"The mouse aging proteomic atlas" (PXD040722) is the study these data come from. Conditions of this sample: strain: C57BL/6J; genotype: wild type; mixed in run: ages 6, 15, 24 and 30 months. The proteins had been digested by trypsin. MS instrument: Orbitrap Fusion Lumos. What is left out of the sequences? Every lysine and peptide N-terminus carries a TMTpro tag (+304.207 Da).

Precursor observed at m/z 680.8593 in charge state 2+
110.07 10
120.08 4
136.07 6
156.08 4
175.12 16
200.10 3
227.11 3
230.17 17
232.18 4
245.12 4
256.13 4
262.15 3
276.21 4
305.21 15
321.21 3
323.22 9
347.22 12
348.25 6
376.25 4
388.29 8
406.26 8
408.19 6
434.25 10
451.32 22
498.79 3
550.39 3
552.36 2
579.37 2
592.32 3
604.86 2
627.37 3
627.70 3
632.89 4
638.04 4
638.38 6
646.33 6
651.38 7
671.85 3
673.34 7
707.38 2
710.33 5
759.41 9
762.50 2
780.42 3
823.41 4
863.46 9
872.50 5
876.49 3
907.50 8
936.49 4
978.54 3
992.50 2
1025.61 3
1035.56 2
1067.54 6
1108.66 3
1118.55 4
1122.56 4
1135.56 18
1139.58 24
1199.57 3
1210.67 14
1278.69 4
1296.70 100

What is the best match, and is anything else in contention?
EM(+15.99)ELIYSR
Confidence: high

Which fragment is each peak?
136.07 [Y immonium], 175.12 [y1], 245.12 [y2-NH3], 262.15 [y2], 305.21 [whole tag], 406.26 [a1], 408.19 [y3-NH3], 434.25 [b1], 646.33 [b3-CH4SO], 651.38 [y5], 671.85 [precursor-H2O++], 710.33 [b3], 759.41 [b4-CH4SO], 780.42 [y6], 823.41 [b4], 863.46 [y7-CH4SO], 872.50 [b5-CH4SO], 936.49 [b5], 1035.56 [b6-CH4SO]